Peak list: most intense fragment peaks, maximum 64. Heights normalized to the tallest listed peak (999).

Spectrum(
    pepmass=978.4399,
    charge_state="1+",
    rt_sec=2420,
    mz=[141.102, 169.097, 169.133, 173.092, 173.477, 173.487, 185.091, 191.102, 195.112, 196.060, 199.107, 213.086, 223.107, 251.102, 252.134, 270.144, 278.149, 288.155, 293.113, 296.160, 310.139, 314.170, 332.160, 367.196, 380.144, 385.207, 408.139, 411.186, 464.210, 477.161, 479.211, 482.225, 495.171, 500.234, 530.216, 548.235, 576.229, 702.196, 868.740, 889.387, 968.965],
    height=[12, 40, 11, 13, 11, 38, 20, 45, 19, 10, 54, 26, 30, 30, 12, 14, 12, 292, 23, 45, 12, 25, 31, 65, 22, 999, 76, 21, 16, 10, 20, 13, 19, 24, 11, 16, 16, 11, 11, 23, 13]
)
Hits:
- VSYEDPPTA	0.99
Mods: none
Backbone bonds with an ion: 5 of 8
Organism: Homo sapiens
Neutral mass: 977.433 Da
Order not shown by the fragments: V1-E4
What each peak is: 173.09 is y2-H2O | 185.09 is internal DP-CO | 191.10 is y2 | 195.11 is internal PP | 199.11 is internal PT | 213.09 is internal DP | 223.11 is internal SY-CO | 251.10 is internal SY | 270.14 is y3-H2O | 278.15 is internal PPT-H2O | 288.16 is y3 | 293.11 is internal YE | 296.16 is internal PPT | 310.14 is internal DPP | 367.20 is y4-H2O | 380.14 is internal SYE | 385.21 is y4 | 408.14 is internal YED | 411.19 is internal DPPT | 479.21 is b4 | 482.23 is y5-H2O | 495.17 is internal SYED | 500.23 is y5 | 576.23 is b5-H2O | 889.39 is b8

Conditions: Sample origin: Homo sapiens. Enzyme field: none; sample not digested. The instrument in this experiment was Orbitrap Fusion.